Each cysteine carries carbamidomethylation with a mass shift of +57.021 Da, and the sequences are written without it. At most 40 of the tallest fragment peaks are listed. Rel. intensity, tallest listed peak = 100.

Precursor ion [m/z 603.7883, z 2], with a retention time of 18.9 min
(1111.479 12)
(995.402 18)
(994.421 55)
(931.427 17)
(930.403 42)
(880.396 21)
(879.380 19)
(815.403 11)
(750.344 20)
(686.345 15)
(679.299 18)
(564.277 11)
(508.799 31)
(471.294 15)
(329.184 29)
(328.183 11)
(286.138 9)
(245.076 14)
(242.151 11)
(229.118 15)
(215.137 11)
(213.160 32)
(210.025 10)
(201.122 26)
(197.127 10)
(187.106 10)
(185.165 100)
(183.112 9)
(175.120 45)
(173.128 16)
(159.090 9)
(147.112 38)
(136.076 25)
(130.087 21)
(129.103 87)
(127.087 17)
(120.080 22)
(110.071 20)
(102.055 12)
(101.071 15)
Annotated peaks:
- y1 +R, 175.120
- y4 +EM[Oxidation]L, 564.277
- y5 +D, 679.299
- y6 +A, 750.344
- y7 +E, 879.380
- y8 +D, 994.421
- b2 +VL, 213.160
- b3 +D, 328.183
- y6-CH4SO, 686.345
- a2, 185.165
- imm(E), 102.055
Best match: VLDEADEM[Oxidation]LR 99%
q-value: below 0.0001 | Neutral mass: 1205.562 Da | Order not fixed by the main ion series: V1-L2, E7-L9

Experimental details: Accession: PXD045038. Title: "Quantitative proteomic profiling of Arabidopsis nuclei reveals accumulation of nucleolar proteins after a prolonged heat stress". Species: Arabidopsis thaliana. Experimental condition: strain: Col-0; material: seedling nuclei; time: 15-day-old seedlings; medium: MS medium with 1% sucrose; extract: nuclear protein extract. The peptides result from digestion with trypsin. Mass spectrometer: Q Exactive Plus.